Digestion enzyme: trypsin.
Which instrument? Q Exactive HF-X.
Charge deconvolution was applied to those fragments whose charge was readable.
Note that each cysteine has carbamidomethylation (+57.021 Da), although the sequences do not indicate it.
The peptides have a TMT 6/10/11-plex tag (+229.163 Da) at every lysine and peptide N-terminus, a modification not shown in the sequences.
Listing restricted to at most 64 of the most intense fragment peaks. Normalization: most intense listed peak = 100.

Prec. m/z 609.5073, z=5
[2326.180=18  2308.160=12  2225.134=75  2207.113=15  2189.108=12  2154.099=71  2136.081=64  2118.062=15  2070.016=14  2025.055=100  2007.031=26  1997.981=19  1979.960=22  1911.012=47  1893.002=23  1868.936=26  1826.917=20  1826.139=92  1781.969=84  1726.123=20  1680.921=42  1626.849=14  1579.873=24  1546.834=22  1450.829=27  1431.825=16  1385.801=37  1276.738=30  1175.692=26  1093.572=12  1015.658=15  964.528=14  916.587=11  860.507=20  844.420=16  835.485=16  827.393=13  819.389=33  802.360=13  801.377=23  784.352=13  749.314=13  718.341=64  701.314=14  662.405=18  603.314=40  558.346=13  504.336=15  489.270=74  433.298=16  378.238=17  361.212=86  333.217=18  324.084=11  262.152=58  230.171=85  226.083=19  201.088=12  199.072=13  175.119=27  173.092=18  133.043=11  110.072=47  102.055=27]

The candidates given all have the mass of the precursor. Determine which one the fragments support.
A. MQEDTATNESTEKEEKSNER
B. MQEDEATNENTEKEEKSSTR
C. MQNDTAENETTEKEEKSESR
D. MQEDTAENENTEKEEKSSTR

Candidate C: MQNDTAENETTEKEEKSESR. b and y ions matched in the spectrum: 3 for A, 3 for B, 19 for C and 3 for D.

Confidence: 99%
Peak labels:
2025.055	y13
361.212	b1
230.171	whole tag
1781.969	y11
2225.134	y15
489.270	b2
2154.099	y14
2136.081	y14-H2O
718.341	b4
262.152	y2
1911.012	y12
1680.921	y10
603.314	b3
819.389	b5
1450.829	y8
102.055	imm. E
175.119	y1
2007.031	y13-H2O
1579.873	y9
1893.002	y12-H2O
801.377	b5-H2O
173.092	internal TA
2326.180	y16
333.217	a1
835.485	y5
2207.113	y15-H2O
701.314	b4-NH3
964.528	y6
802.360	b5-NH3
201.088	internal AE
1093.572	y7
2308.160	y16-H2O